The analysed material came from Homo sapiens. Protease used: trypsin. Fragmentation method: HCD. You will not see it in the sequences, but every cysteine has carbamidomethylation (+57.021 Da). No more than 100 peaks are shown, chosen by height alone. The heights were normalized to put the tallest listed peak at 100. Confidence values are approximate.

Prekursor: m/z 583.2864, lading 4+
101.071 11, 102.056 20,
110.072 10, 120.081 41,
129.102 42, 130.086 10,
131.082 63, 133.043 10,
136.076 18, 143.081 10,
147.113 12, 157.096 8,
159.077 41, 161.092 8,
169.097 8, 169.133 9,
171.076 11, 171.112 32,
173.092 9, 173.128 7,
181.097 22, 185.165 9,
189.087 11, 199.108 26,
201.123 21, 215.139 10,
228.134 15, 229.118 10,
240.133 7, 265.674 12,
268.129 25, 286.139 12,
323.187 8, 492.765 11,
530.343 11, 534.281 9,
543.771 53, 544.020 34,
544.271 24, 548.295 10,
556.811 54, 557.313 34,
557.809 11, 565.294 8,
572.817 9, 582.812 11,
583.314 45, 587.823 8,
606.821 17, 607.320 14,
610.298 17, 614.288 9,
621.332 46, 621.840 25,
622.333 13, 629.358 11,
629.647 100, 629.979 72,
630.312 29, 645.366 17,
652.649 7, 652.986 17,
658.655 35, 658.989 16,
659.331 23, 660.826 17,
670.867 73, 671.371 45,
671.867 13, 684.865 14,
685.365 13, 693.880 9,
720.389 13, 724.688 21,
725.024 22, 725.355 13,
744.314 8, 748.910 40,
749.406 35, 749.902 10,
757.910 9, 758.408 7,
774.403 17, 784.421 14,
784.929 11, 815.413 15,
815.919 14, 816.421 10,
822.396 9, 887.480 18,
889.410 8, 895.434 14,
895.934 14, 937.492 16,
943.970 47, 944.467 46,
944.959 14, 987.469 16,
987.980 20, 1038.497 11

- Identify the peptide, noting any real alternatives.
  SAPTSPCDQEIKELEN(+0.98)NIRK - secure, 98%

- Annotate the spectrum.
    101.07 Imm-Q
  102.06 Imm-E
  129.10 y1-H2O
  130.09 y1-NH3
  131.08 a2
  133.04 Imm-C(cam)
  147.11 y1
  159.08 b2
  228.13 a3
  265.67 y4^2
  268.13 internal-PTS-H2O
  286.14 internal-PTS
  323.19 y5^2
  530.34 y4
  543.77 y18^4
  544.02 y18^4 iso1
  544.27 y18^4 iso2
  572.82 y9^2
  629.36 y10^2
  629.65 y15^3
  629.98 y15^3 iso1
  630.31 y15^3 iso2
  645.37 y5
  658.66 y16^3
  658.99 y16^3 iso1
  684.87 y11-H2O^2
  685.37 y11-H2O^2 iso1
  693.88 y11^2
  724.69 y18^3
  725.02 y18^3 iso1
  725.36 y18^3 iso2
  748.91 y12-H2O^2
  749.41 y12-H2O^2 iso1
  749.90 y12-H2O^2 iso2
  757.91 y12^2
  758.41 y12^2 iso1
  774.40 y6
  815.41 y13^2
  815.92 y13^2 iso1
  816.42 y13^2 iso2
  887.48 y7
  895.43 y14^2
  895.93 y14^2 iso1
  943.97 y15^2
  944.47 y15^2 iso1
  987.47 y16^2